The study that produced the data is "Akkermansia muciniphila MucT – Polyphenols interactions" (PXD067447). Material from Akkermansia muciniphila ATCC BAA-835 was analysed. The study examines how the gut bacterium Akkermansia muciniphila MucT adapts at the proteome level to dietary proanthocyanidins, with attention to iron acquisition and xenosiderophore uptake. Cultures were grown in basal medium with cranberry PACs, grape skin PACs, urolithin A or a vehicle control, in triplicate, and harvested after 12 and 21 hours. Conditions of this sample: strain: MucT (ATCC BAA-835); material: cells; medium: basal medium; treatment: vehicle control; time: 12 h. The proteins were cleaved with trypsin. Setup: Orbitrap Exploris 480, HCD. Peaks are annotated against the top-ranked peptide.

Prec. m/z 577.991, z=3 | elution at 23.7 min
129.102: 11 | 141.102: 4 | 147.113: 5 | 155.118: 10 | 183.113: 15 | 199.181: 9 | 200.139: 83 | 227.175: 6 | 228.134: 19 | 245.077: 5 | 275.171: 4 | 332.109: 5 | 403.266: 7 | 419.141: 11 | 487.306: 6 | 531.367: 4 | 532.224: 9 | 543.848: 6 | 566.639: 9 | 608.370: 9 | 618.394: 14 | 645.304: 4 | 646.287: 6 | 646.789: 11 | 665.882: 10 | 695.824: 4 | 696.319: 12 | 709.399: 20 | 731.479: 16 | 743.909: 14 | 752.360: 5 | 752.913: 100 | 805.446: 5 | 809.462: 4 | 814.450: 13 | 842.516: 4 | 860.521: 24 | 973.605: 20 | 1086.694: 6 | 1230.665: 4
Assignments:
m/z 147.113: y_1
m/z 275.171: y_2
m/z 403.266: y_3
m/z 531.367: y_4
m/z 618.394: y_5
m/z 731.479: y_6
m/z 860.521: y_7
m/z 973.605: y_8
m/z 487.306: y_8^2+
m/z 1086.694: y_9
m/z 543.848: y_9^2+
m/z 608.370: y_10^2+
m/z 665.882: y_11^2+
m/z 709.399: y_12^2+
m/z 752.913: y_13^2+
m/z 809.462: y_14^2+
m/z 228.134: b_2
m/z 129.102: y_1-H2O
m/z 842.516: y_7-H2O
m/z 743.909: y_13-H2O^2+
m/z 200.139: a_2
m/z 199.181: internal LL-CO
m/z 227.175: internal LL
m/z 245.077: internal DE
m/z 332.109: internal SDE
m/z 419.141: internal SSDE
Possible sequences:
1. NLSSDELLELSKKQK, 0.99
Modifications: none | Monoisotopic mass: 1730.9414 Da | Share of listed intensity explained: 79% | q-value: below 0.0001 | Protein: Phosphoribosylformylglycinamidine synthase subunit PurL (purL, B2UP02) | Position in protein: 13-27 | Taxon: Akkermansia muciniphila | Observed mass: 1730.951 Da